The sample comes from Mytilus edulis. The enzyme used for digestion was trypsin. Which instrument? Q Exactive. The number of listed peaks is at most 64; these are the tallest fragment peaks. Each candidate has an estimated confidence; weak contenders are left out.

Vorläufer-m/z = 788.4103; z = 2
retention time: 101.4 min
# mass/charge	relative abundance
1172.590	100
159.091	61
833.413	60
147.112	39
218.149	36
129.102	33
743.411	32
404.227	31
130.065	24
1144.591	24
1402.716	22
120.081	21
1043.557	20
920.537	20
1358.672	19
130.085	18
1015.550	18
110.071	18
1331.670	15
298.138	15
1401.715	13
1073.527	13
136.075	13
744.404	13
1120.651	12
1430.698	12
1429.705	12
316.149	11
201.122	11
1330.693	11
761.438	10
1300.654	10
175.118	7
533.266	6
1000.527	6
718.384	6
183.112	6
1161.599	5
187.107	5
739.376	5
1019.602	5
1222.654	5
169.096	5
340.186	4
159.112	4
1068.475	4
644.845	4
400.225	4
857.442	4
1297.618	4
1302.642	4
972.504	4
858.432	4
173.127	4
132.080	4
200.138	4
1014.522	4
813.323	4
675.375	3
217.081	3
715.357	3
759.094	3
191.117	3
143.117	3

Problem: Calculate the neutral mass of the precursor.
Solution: The calculation (m/z − 1.00728) × 2 returns 1574.806 Da.

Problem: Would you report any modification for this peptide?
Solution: No reportable modification.

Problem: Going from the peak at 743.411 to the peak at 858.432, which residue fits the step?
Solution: Here the gap is 115.021, a match for aspartate (D) with its residue mass of 115.027.

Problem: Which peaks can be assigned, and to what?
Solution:
147.112,y(1)
218.149,y(2)
404.227,y(3)
533.266,y(4)
743.411,y(6)
858.432,y(7)
1161.599,y(9)
187.107,b(2)
316.149,b(3)
718.384,b(6)
833.413,b(7)
1043.557,b(9)
1172.590,b(10)
1358.672,b(11)
1429.705,b(12)
715.357,b(12)++
129.102,y(1)-H2O
130.085,y(1)-NH3
200.138,y(2)-H2O
201.122,y(2)-NH3
169.096,b(2)-H2O
298.138,b(3)-H2O
159.112,a(2)
1015.550,a(9)
1144.591,a(10)
1401.715,a(12)
217.081,int SE
340.186,int PLE
120.081,imm F
159.091,imm W
1402.716,a(12) 13C
1430.698,b(12) 13C

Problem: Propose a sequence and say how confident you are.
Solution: VSEVFRDPLEWAK - almost certain, 99%

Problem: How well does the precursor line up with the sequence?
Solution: The theoretical m/z is 788.4119, which gives an error of -2.1 ppm.

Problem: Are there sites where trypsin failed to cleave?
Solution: Yes: after R6 (1 in all).

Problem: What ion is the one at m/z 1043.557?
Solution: The peak at m/z 1043.557 is the ion b(9), which here means the first 9 residues (VSEVFRDPL), charge 1+.